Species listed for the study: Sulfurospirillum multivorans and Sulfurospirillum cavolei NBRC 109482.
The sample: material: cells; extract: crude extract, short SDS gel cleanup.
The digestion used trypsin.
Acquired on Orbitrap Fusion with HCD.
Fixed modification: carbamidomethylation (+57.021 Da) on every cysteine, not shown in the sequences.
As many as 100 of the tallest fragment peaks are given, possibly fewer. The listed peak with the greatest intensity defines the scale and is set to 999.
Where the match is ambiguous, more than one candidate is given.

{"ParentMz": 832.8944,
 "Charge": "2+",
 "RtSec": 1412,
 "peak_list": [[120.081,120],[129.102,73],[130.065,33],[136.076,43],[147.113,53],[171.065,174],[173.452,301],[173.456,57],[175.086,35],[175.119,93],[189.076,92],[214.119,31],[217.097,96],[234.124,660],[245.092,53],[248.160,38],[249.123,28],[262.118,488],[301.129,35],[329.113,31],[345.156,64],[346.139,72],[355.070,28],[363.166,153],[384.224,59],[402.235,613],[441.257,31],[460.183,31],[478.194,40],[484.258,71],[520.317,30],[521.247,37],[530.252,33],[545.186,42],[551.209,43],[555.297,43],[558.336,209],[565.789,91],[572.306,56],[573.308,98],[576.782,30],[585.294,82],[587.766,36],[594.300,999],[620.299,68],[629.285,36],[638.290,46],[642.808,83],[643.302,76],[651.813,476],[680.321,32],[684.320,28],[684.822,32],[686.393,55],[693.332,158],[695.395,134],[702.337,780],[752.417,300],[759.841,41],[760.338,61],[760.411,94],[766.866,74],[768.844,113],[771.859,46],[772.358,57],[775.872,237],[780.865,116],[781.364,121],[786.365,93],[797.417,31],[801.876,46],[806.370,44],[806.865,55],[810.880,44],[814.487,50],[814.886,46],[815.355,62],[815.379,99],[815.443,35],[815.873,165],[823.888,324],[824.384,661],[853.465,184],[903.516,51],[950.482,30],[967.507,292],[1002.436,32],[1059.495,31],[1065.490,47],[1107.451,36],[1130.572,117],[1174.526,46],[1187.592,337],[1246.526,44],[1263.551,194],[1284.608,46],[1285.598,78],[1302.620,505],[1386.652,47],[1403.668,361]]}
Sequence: NFTDGYNTGHRPGTK
Chance of being right: 99%
Modifications: none
Chemical formula: C71H105N23O24
Error: +2.4 ppm
Matched intensity: 75%
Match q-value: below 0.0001
Source protein: Glutamine synthetase (glnA, A0AA86E056)
Location: 169-183
Organism: Sulfurospirillum multivorans
Order not shown by the fragments: P12-G13
Ion assignments: 120.081 imm. F | 129.102 y1-H2O+ | 136.076 imm. Y | 147.113 y1+ | 234.124 a2+ | 245.092 b2-NH3+ | 248.160 y2+ | 249.123 int(FT) | 262.118 b2+ | 345.156 b3-H2O+ | 346.139 b3-NH3+ | 363.166 b3+ | 384.224 y4-H2O+ | 402.235 y4+ | 460.183 b4-H2O+ | 478.194 b4+ | 484.258 y9++ | 558.336 y5+ | 565.789 y10++ | 585.294 y11-H2O++ | 594.300 y11++ | 642.808 y12-H2O++ | 643.302 y12-NH3++ | 651.813 y12++ | 693.332 y13-H2O++ | 695.395 y6+ | 702.337 y13++ | 752.417 y7+ | 759.841 b14++ | 760.338 b14++ isotope | 766.866 y14-H2O++ | 775.872 y14++ | 823.888 parent-H2O++ | 824.384 parent-NH3++ | 853.465 y8+ | 950.482 y9-NH3+ | 967.507 y9+ | 1107.451 b10+ | 1130.572 y10+ | 1187.592 y11+ | 1246.526 b11-NH3+ | 1263.551 b11+ | 1284.608 y12-H2O+ | 1285.598 y12-NH3+ | 1302.620 y12+ | 1386.652 y13-NH3+ | 1403.668 y13+